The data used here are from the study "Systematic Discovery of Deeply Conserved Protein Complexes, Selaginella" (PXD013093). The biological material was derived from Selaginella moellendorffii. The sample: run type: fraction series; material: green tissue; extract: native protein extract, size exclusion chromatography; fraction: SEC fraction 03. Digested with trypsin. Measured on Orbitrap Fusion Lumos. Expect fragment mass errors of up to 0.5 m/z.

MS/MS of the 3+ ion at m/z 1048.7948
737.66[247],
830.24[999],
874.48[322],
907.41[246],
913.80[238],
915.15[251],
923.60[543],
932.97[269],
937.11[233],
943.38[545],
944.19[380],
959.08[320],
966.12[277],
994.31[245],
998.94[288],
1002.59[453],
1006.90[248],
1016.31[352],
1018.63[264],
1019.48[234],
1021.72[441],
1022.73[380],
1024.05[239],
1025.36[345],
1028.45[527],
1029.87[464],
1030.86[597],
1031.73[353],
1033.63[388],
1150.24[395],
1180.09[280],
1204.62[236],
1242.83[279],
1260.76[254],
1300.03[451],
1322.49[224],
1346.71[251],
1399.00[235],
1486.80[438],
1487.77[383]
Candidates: {"GEDAEDHDEFDPEPYVGGYDIGSVYGAIK": 0.90}
Modifications: none
Chemical formula: C139H194N32O52
Precursor mass error: +3.4 ppm
Backbone bonds with an ion: 7 of 28
Annotation: y7 at 737.66, y16^2+ at 830.24, b16^2+ at 923.60, y18^2+ at 943.38, b22^2+ at 1204.62, y12 at 1242.83, b11 at 1260.76, y13 at 1300.03, y24^2+ at 1322.49, y14 at 1399.00, b13 at 1486.80, b13 M+1 at 1487.77